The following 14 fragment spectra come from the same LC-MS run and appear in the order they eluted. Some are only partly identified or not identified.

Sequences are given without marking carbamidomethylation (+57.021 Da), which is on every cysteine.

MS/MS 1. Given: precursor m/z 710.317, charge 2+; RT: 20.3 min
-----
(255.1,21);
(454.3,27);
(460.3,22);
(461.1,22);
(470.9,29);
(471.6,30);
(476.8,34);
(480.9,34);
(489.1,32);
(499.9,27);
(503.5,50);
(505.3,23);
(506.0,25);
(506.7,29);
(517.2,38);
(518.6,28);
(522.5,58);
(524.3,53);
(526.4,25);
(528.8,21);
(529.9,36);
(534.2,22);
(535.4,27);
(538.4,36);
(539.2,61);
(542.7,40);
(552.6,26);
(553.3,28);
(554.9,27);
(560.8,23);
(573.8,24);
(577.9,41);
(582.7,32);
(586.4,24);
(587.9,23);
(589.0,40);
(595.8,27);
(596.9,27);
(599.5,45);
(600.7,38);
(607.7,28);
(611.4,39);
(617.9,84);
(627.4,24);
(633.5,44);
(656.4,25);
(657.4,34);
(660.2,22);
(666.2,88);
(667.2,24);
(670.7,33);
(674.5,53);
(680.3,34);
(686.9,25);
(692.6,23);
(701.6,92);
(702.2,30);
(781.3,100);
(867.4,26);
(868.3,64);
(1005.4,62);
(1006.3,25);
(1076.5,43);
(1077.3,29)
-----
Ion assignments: y6+ 666.2, y7+ 781.3, y8+ 868.3, y9+ 1005.4, y10+ 1076.5, y12++ 617.9, b6-H2O+ 534.2, p-H2O++ 701.6, y6+ M+1 667.2, y9+ M+1 1006.3, y10+ M+1 1077.3
Peptide candidates:
1. ANGTAHSN[+0.9840]GFEASR, probability 90%
Mods: deamidation on N8 | Formula: C57H86N20O23 | Matched intensity: 27% | Measured neutral mass: 1418.619 Da | Order not shown by the fragments: A1-N2, G3-T4, G9-R14

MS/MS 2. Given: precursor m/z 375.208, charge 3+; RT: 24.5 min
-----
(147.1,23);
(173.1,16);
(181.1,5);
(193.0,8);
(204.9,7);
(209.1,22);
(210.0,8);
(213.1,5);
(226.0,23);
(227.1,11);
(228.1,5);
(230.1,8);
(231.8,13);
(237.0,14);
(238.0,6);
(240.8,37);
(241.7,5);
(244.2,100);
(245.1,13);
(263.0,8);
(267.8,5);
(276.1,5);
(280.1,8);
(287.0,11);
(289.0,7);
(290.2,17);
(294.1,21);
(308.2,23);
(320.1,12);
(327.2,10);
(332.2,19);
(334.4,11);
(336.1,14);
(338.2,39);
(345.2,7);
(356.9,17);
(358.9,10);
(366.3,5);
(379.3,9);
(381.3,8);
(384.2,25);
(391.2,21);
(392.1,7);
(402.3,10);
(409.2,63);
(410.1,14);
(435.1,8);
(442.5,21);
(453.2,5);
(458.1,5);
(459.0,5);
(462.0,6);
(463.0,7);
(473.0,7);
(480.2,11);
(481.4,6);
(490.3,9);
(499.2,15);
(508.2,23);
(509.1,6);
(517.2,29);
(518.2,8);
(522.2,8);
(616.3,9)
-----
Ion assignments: y1+ 147.1, y2+ 244.2, y3+ 345.2, y4+ 402.3, y5+ 517.2, y6+ 616.3, b3+ 338.2, b4+ 409.2, b5+ 508.2, y3-H2O+ 327.2, y4-H2O+ 384.2, b3-H2O+ 320.1, b5-H2O+ 490.3, a2+ or y3++ 173.1, b4+ M+1 410.1, b5+ M+1 509.1, y5+ M+1 518.2
Peptide candidates:
1. TVHAVVN[+0.9840]GTPK, probability 99%
Mods: deamidation on N7 | Formula: C49H82N14O16 | Matched intensity: 43% | Measured neutral mass: 1122.602 Da | Order not shown by the fragments: T1-H3

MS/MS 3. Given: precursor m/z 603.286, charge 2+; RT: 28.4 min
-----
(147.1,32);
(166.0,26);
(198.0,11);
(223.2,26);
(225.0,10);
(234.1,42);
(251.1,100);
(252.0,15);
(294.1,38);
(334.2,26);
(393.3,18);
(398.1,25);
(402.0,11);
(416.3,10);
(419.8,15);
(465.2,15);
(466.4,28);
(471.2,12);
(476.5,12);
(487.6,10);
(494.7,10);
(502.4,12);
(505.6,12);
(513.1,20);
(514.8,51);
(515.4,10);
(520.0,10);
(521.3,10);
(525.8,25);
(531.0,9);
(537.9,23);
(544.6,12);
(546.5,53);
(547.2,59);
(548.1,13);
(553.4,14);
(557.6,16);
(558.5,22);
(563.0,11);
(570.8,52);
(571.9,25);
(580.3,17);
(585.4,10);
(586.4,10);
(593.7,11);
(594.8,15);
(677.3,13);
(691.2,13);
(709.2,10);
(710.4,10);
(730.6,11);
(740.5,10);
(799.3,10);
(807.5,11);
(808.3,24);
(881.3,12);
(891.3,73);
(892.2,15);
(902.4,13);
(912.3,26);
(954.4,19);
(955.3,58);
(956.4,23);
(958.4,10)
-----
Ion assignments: y1+ 147.1, y2+ 294.1, y4+ 465.2, y5+ 580.3, y6+ 709.2, y7+ 808.3, y8+ 955.3, y9++ 547.2, b2+ 251.1, b3+ 398.1, b8+ 912.3, y6-H2O+ 691.2, y8+ M+1 956.4
Peptide candidates:
1. LHM[+15.9949]VQ[+0.9840]DGNFK, probability 95%
Mods: oxidation on M3 and deamidation on Q5 | Formula: C52H80N14O17S | Matched intensity: 32% | Measured neutral mass: 1204.557 Da | Order not shown by the fragments: G7-N8

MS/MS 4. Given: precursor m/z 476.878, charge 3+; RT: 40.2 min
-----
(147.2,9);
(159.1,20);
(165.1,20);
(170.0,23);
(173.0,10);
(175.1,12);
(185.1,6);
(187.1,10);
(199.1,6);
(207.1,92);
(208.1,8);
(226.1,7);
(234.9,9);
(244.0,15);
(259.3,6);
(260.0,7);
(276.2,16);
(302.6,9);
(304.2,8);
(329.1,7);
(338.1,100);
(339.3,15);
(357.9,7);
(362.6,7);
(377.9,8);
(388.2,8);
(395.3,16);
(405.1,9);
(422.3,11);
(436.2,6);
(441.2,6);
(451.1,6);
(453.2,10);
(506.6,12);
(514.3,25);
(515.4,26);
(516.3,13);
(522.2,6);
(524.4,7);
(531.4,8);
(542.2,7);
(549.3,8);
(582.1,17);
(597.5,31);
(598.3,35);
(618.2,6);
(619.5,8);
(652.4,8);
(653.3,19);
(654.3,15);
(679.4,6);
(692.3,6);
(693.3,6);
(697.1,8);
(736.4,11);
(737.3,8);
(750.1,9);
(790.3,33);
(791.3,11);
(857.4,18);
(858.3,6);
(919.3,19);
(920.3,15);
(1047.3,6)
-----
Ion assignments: y1+ 175.1, y2+ 338.1, y3+ 453.2, y4+ 582.1, y5+ 653.3, y6+ 790.3, y7+ 919.3, y8+ 1047.3, y8++ 524.4, y9++ 598.3, y10++ 679.4, b2+ 234.9, y3-NH3+ 436.2, y7-H2O++ 451.1, y8-H2O++ 515.4, a2+ 207.1, y6+ M+1 791.3
Peptide candidates:
1. AYFQEHAEN[+0.9840]YR, probability 98%
Mods: deamidation on N9 | Formula: C64H85N17O21 | Matched intensity: 45% | Measured neutral mass: 1427.612 Da | Order not shown by the fragments: none

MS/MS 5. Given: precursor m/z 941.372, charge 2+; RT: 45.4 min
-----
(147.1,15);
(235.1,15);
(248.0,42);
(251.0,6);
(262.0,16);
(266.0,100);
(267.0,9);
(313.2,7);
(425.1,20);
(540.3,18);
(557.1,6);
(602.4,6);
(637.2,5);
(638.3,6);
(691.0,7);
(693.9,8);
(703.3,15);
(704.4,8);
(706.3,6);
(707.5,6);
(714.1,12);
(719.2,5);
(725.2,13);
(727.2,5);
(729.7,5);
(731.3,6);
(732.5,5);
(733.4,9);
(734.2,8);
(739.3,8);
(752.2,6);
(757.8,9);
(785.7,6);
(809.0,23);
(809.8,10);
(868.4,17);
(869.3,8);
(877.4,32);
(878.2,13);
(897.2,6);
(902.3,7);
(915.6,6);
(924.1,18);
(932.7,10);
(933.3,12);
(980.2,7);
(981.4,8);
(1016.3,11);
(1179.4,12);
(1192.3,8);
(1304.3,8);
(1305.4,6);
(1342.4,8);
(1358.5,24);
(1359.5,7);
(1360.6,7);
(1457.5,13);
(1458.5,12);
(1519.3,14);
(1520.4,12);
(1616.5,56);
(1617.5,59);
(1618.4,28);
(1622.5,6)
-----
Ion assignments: y1+ 147.1, y2+ 262.0, y3+ 425.1, y4+ 540.3, y5+ 703.3, y7+ 980.2, y11+ 1519.3, y12+ 1616.5, y12++ 809.0, y13++ 877.4, b3+ 266.0, b7+ 739.3, b8+ 902.3, b9+ 1016.3, b10+ 1179.4, b11+ 1342.4, b12+ 1457.5, b3-H2O+ 248.0, b14++ or y13-H2O++ 868.4, p-NH3++ 933.3, y5+ M+1 704.4, b12+ M+1 1458.5, y11+ M+1 1520.4, y12+ M+1 1617.5
Peptide candidates:
1. GAHPSQ[+0.9840]CYNYYDYDK, probability 80%
2. GAHPSQCYN[+0.9840]YYDYDK, probability 15%
Measured neutral mass: 1880.729 Da

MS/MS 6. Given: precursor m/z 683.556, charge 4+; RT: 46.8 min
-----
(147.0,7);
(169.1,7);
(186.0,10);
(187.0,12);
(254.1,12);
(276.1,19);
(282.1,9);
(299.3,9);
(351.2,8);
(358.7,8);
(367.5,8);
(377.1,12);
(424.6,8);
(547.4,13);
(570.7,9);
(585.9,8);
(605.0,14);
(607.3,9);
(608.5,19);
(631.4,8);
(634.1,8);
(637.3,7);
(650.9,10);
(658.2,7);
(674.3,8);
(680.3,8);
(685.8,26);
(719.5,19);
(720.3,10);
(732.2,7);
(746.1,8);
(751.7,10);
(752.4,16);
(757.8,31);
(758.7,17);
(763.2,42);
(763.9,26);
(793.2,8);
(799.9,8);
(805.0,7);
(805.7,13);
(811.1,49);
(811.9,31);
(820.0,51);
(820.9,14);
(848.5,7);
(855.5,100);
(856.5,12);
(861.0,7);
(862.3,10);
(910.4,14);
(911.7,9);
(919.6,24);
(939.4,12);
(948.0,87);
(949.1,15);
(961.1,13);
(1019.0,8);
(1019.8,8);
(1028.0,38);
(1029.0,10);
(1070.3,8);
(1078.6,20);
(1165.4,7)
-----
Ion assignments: y1+ 147.0, y6++ 367.5, y7+ 848.5, y12++ 763.2, y13++ 820.0, y14++ 855.5, y14+++ 570.7, y15++ 919.6, y16++ 948.0, y17++ 1028.0, y17+++ 685.8, y18+++ 719.5, y19+++ 757.8, b2+ 187.0, y17-H2O++ 1019.0, b2-H2O+ 169.1, b3-H2O+ 282.1, b6-H2O+ 658.2, y20+++ or y13-H2O++ 811.1, y9+ or y18++ 1078.6
Peptide candidates:
1. EGICDTCGQALYQRDDDKEETVK as its M+1 isotope, probability 99%
Mods: only the fixed ones | Formula: C110H176N32O45S2 | Matched intensity: 53% | Measured neutral mass: 2730.195 Da (M+1 peak) | Order not shown by the fragments: E1-G2, I3-C4, Y12-D16, K18-V22

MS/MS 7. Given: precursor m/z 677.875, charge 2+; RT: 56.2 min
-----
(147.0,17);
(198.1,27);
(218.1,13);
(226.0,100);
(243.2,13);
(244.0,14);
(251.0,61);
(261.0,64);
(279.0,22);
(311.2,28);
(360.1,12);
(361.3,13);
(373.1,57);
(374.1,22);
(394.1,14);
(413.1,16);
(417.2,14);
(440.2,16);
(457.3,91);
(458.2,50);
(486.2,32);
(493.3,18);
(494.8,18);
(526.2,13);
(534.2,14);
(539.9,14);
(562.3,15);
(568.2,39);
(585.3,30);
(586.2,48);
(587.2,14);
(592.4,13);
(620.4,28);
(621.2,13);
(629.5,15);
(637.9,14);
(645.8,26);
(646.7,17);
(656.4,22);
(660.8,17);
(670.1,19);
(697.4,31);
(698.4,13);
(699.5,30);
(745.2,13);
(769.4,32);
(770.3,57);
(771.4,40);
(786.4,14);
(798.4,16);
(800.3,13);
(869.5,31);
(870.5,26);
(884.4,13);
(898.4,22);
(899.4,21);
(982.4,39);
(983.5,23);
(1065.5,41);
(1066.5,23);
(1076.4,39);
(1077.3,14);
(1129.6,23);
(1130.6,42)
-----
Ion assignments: y1+ 147.0, y2+ 261.0, y3+ 360.1, y4+ 457.3, y5+ 586.2, y6+ 699.5, y7+ 770.3, y8+ 869.5, y9+ 982.4, y10+ 1129.6, y11++ 629.5, b2+ 226.0, b3+ 373.1, b4+ 486.2, b5+ 585.3, b6+ 656.4, b7+ 769.4, b8+ 898.4, y2-NH3+ 244.0, y4-NH3+ 440.2, a2+ 198.1, b5-NH3+ or y5-H2O+ 568.2, y5+ M+1 587.2, y9+ M+1 983.5
Peptide candidates:
1. PQM[+15.9949]LVAIEPVNK, probability 99%
Mods: oxidation on M3 | Formula: C60H103N15O18S | Matched intensity: 50% | Measured neutral mass: 1353.735 Da | Order not shown by the fragments: none

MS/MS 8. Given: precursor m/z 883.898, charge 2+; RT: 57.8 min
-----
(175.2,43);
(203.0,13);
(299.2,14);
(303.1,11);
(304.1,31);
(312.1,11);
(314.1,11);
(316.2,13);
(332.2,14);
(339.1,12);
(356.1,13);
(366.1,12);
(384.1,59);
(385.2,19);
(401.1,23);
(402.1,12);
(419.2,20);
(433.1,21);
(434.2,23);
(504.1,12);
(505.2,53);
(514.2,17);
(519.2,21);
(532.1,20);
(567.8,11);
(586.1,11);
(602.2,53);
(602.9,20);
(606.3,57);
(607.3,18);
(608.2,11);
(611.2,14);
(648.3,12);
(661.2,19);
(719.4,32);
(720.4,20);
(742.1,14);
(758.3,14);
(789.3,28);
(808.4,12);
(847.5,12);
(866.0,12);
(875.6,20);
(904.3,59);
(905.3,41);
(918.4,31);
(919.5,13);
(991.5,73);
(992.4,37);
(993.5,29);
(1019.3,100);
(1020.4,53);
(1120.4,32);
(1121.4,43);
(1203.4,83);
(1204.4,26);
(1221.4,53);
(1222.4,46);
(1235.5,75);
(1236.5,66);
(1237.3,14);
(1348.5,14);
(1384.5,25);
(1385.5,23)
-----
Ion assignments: y1+ 175.2, y2+ 303.1, y3+ 434.2, y4+ 505.2, y5+ 606.3, y6+ 719.4, y7+ 847.5, y8+ 904.3, y9+ 991.5, y10+ 1120.4, y11+ 1235.5, y12+ 1348.5, b2+ 203.0, b3+ 332.2, b4+ 419.2, b5+ 532.1, b3-H2O+ 314.1, b4-H2O+ 401.1, b5-H2O+ 514.2, b7-H2O+ 758.3, a3+ 304.1, a5+ 504.1, y5+ M+1 607.3, y8+ M+1 905.3, y9+ M+1 992.4, y11+ M+1 1236.5
Peptide candidates:
1. SDESLN[+0.9840]ESGQLTAMQR, probability 60%
2. SDESLNESGQ[+0.9840]LTAMQR, probability 25%
Measured neutral mass: 1765.781 Da

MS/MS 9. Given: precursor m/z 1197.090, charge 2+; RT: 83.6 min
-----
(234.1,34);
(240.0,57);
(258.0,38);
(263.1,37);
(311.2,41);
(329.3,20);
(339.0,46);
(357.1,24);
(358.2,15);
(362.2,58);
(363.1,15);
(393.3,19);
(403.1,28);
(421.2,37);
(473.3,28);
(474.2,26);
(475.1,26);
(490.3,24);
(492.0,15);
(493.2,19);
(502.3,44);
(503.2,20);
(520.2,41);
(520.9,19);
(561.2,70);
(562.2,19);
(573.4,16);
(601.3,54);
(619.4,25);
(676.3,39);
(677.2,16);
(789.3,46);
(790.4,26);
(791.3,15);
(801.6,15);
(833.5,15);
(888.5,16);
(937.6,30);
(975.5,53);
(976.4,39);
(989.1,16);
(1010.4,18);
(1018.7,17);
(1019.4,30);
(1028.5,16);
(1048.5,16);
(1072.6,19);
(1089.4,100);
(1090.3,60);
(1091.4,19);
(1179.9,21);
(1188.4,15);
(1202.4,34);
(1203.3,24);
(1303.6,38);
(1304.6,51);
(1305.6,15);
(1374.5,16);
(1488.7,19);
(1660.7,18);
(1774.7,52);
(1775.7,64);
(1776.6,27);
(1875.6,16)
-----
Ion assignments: y2+ 234.1, y4+ 362.2, y5+ 490.3, y6+ 561.2, y7+ 676.3, y8+ 789.3, y9+ 975.5, y10+ 1089.4, y11+ 1202.4, y12+ 1303.6, y13+ 1374.5, y14+ 1488.7, y17+ 1774.7, y18++ 937.6, b3+ 258.0, b4+ 357.1, b5+ 520.2, b6+ 619.4, b8+ 791.3, b10+ 1019.4, b13+ 1304.6, b3-H2O+ 240.0, b4-H2O+ 339.0, b6-H2O+ 601.3, y4+ M+1 363.1, y6+ M+1 562.2, y7+ M+1 677.2, y8+ M+1 790.4, y9+ M+1 976.4, y10+ M+1 1090.3, y11+ M+1 1203.3, b13+ M+1 1305.6, y17+ M+1 1775.7
Peptide candidates:
1. VGTVYVN[+0.9840]GNNATINWLDAQGASK, probability 45%
2. VGTVYVNGN[+0.9840]NATINWLDAQGASK, probability 40%
3. VGTVYVNGNN[+0.9840]ATINWLDAQGASK, probability 10%
Measured neutral mass: 2392.165 Da

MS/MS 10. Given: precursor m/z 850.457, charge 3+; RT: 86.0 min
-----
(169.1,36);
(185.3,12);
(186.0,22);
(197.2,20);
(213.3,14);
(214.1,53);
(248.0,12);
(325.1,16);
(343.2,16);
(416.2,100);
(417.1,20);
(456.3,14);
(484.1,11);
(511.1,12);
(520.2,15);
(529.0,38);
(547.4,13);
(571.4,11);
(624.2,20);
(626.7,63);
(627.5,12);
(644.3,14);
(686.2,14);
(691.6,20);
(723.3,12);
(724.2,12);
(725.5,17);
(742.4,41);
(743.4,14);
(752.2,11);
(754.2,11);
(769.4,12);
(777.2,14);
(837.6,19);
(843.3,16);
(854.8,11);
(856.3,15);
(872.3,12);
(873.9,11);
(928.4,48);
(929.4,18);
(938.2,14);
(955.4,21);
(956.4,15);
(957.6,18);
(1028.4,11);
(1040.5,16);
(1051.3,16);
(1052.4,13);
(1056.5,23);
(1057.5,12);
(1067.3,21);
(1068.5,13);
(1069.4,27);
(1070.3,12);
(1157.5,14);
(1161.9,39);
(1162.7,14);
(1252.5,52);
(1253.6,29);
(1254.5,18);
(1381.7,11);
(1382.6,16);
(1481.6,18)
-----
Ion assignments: y2+ 248.0, y4+ 416.2, y7++ 343.2, y8+ 742.4, y10+ 928.4, y11+ 1056.5, y13+ 1252.5, y13++ 626.7, y14+ 1381.7, y14++ 691.6, b2+ 214.1, b9+ 843.3, b11+ 1069.4, a2+ 186.0, y11++ or y5+ 529.0, y4+ M+1 417.1, y8+ M+1 743.4, y10+ M+1 929.4, y11+ M+1 1057.5, b11+ M+1 1070.3, y13+ M+1 1253.6
Peptide candidates:
1. NVVDAN[+0.9840]TAGIIVEPVQGEGGVIPATK, probability 90%
Mods: deamidation on N6 | Formula: C111H185N29O39 | Matched intensity: 49% | Measured neutral mass: 2548.349 Da | Order not shown by the fragments: N1-V2, V3-G9, P14-V15, G17-E18, G20-I22, P23-A24, T25-K26

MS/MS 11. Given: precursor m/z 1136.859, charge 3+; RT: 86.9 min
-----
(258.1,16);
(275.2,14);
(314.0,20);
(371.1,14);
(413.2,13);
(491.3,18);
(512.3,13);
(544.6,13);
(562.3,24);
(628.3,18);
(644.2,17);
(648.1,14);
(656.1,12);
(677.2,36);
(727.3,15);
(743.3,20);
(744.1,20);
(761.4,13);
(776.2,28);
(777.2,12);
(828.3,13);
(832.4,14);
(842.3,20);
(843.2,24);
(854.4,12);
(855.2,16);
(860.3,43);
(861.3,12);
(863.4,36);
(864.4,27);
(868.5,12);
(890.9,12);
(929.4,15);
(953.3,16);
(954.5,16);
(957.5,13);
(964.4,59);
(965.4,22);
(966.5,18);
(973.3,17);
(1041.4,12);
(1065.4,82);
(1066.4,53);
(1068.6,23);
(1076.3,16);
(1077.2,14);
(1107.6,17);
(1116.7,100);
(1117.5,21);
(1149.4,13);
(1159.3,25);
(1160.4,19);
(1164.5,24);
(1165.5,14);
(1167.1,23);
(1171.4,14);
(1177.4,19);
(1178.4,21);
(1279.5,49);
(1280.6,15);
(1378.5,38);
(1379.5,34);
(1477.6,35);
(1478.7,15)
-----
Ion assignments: y2+ 275.2, y5+ 562.3, y6+ 677.2, y7+ 776.2, y8+ 863.4, y9+ 964.4, y10+ 1065.4, y11+ 1164.5, y12+ 1279.5, y13+ 1378.5, y14+ 1477.6, y22++ 1116.7, y23++ 1167.1, b8+ 860.3, b10+ 1076.3, b11+ 1177.4, y2-NH3+ 258.1, y22-H2O++ 1107.6, b8-H2O+ 842.3, b11-H2O+ 1159.3, b19-H2O++ 957.5, a11+ 1149.4, y7+ M+1 777.2, b8+ M+1 861.3, y9+ M+1 965.4, y10+ M+1 1066.4, b10+ M+1 1077.2, b11-H2O+ M+1 1160.4, y11+ M+1 1165.5, y12+ M+1 1280.6, y13+ M+1 1379.5, y14+ M+1 1478.7
Peptide candidates:
1. VSDENSDISETPIN[+0.9840]GESGVVVDVTTSVDASEQK, probability 90%
Mods: deamidation on N14 | Formula: C139H226N36O63 | Matched intensity: 64% | Measured neutral mass: 3407.555 Da | Order not shown by the fragments: V1-I8, S9-E10, P12-V19, A29-E31, Q32-K33

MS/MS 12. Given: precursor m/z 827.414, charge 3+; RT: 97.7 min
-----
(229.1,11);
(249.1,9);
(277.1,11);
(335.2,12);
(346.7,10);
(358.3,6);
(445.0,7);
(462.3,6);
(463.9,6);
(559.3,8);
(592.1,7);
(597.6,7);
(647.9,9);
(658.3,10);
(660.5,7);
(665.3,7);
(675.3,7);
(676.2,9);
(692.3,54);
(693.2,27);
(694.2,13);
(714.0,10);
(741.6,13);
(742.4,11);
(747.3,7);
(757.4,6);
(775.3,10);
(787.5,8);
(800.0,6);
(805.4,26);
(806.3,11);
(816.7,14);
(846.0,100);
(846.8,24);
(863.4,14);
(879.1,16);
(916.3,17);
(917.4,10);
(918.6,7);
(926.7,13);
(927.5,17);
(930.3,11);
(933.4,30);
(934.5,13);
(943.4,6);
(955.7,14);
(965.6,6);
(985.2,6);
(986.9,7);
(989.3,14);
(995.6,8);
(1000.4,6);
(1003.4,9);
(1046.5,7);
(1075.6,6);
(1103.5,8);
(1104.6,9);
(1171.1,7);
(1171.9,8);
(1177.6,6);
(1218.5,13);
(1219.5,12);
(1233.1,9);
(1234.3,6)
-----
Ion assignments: y3+ 335.2, y6+ 692.3, y6++ 346.7, y7+ 805.4, y8+ 933.4, y9+ 1046.5, y10+ 1103.5, y11+ 1218.5, y12++ 660.5, b2+ 277.1, b7+ 676.2, b8+ 775.3, b10+ 1003.4, y6-NH3+ 675.3, y8-NH3+ 916.3, b6-H2O+ 559.3, b7-H2O+ 658.3, b8-H2O+ 757.4, a2+ 249.1, y6+ M+1 693.2, y7+ M+1 806.3, y8-NH3+ M+1 917.4, y8+ M+1 934.5, y11+ M+1 1219.5
Peptide candidates:
1. FEGGVSVVLDASTN[+0.9840]GIQLPMETSK, probability 90%
Mods: deamidation on N14 | Formula: C107H174N26O39S | Matched intensity: 42% | Measured neutral mass: 2479.220 Da | Order not shown by the fragments: F1-E2, G3-V7, L9-D10, A11-S12, P19-E21, T22-K24

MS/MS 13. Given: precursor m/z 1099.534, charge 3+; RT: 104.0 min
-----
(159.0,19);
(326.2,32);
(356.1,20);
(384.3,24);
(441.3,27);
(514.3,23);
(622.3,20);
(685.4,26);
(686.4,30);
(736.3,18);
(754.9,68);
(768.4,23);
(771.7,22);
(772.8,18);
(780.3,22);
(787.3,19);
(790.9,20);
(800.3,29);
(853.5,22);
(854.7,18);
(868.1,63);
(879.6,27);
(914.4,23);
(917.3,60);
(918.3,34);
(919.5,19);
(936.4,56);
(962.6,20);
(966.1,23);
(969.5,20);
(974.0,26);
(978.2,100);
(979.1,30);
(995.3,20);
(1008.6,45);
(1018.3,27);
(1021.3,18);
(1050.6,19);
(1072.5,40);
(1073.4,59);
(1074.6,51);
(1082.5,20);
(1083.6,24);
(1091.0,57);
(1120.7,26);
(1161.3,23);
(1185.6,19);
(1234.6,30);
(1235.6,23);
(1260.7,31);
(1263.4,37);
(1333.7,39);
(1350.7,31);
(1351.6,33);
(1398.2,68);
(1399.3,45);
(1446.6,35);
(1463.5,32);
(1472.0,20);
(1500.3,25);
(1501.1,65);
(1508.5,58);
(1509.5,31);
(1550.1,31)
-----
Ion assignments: y4+ 514.3, y6+ 685.4, y7+ 800.3, y8+ 914.4, y11+ 1263.4, y12+ 1350.7, y13+ 1463.5, y24++ 1398.2, y25++ 1472.0, y26++ 1500.3, y27++ 1550.1, b9+ 962.6, b13+ 1508.5, b13++ 754.9, b15++ 868.1, b16++ 917.3, b17++ 974.0, y12+ M+1 1351.6, b13+ M+1 1509.5
Peptide candidates:
1. TPVGFFEAIRDFQPEVLSYGENN[+0.9840]GNPELR, probability 80%
2. TPVGFFEAIRDFQPEVLSYGENNGN[+0.9840]PELR, probability 15%
Measured neutral mass: 3295.580 Da

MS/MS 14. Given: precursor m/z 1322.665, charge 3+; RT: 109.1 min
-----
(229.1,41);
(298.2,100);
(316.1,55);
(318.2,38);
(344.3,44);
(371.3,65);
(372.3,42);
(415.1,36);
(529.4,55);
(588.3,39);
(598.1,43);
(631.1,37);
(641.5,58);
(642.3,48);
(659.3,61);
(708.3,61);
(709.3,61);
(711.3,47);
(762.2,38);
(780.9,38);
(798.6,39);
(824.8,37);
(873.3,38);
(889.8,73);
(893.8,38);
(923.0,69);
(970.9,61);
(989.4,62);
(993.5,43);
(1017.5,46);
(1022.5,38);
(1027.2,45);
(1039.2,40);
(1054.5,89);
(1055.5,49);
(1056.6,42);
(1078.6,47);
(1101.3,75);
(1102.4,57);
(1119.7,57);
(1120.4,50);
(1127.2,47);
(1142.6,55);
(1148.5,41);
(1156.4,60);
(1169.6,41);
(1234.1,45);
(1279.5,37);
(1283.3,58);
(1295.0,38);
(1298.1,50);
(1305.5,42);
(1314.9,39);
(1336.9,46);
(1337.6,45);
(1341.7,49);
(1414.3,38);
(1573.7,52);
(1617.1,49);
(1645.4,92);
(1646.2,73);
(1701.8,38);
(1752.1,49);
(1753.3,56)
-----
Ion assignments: y3+ 371.3, y8+ 993.5, y11+ 1337.6, y18++ 1054.5, y22++ 1234.1, y23++ 1298.1, y31++ 1701.8, y32++ 1752.1, b3+ 316.1, b25++ 1314.9
Peptide candidates:
1. TTIFTLGSADYTVEGVAMKLDAPVFTQDNYTMLPVR as its M+1 isotope, probability 80%
2. none of these, probability 20%
Measured neutral mass: 3964.973 Da (M+1 peak)

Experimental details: The analysed material came from Filifactor alocis. The proteins were cleaved with trypsin. Recorded with HCD fragmentation (instrument: Orbitrap Fusion). Fragment masses are of low resolution, good to about 0.5 m/z.